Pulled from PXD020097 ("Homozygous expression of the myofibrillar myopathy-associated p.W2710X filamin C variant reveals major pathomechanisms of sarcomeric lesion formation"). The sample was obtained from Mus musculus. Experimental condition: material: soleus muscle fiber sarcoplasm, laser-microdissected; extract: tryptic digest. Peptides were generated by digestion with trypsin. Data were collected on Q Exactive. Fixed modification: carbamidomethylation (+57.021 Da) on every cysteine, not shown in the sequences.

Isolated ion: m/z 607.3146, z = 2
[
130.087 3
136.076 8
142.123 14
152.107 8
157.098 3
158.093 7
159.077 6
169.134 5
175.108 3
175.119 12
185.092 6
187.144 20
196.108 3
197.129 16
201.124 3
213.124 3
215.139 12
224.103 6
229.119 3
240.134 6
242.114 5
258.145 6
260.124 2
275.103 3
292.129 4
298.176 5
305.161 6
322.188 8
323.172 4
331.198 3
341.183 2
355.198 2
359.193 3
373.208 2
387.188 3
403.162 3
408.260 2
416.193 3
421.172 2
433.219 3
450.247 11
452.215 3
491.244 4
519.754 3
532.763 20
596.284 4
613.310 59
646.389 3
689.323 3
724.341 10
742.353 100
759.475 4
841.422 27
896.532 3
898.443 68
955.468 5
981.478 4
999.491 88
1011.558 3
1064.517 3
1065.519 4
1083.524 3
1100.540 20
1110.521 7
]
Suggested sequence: LTTGVEYQFR
ID confidence: confident
Mods: none
Elemental formula: C55H84N14O17
Explained intensity: 81%
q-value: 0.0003
Protein match: Titin (Ttn, A2ASS6)
Residues the ladder does not order: none
Fragment annotation: 175.12 -> y1 | 322.19 -> y2 | 450.25 -> y3 | 613.31 -> y4 | 742.35 -> y5 | 841.42 -> y6 | 898.44 -> y7 | 999.49 -> y8 | 1100.54 -> y9 | 215.14 -> b2 | 373.21 -> b4 | 158.09 -> y1-NH3 | 305.16 -> y2-NH3 | 433.22 -> y3-NH3 | 596.28 -> y4-NH3 | 724.34 -> y5-H2O | 981.48 -> y8-H2O | 491.24 -> y8-H2O 2+ | 197.13 -> b2-H2O | 298.18 -> b3-H2O | 355.20 -> b4-H2O | 187.14 -> a2 | 157.10 -> internal GV | 159.08 -> internal TG | 201.12 -> internal VE-CO | 229.12 -> internal VE | 240.13 -> internal TGV-H2O | 242.11 -> internal TTG-H2O | 258.15 -> internal TGV | 260.12 -> internal TTG | 292.13 -> internal YQ | 359.19 -> internal TTGV | 387.19 -> internal TGVE | 403.16 -> internal EYQ-H2O | 421.17 -> internal EYQ | 136.08 -> imm. Y
Apparently also in the isolation window: NAYEESLDHLETLKR (3+), giving 646.39 -> y5 | 759.48 -> y6 | 896.53 -> y7 | 1011.56 -> y8